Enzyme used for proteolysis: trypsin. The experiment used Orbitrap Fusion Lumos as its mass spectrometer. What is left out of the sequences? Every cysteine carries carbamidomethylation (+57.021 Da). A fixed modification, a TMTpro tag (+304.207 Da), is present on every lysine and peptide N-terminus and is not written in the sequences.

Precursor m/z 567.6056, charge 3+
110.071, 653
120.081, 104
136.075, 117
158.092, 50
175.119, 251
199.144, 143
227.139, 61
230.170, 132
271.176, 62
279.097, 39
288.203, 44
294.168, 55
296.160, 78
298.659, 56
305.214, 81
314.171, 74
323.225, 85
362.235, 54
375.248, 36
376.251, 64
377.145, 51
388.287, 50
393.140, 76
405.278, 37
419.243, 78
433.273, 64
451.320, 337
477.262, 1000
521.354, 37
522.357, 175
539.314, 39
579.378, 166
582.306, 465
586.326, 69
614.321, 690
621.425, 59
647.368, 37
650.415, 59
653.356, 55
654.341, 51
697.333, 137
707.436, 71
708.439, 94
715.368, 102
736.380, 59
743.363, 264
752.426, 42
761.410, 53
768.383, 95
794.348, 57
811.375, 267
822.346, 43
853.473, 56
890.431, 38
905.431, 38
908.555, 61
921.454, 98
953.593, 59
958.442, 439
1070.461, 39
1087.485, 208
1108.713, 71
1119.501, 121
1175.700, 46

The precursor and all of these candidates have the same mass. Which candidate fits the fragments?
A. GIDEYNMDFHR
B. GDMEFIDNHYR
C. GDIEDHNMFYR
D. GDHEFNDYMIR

D. How many b and y ions does each candidate match? 2 for A, 3 for B, 3 for C and 14 for D.

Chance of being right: 0.99
Fragment ions: {"175.119": "y1", "288.203": "y2", "419.243": "y3", "582.306": "y4", "697.333": "y5", "811.375": "y6", "958.442": "y7", "1087.485": "y8", "362.235": "b1", "477.262": "b2", "614.321": "b3", "743.363": "b4", "890.431": "b5", "1119.501": "b7", "158.092": "y1-NH3", "271.176": "y2-NH3", "794.348": "y6-NH3", "1070.461": "y8-NH3", "298.659": "b3-H2O 2+", "586.326": "a3", "715.368": "a4", "279.097": "internal DY", "377.145": "internal FND", "393.140": "internal NDY", "110.071": "immonium H", "120.081": "immonium F", "136.075": "immonium Y", "305.214": "intact tag"}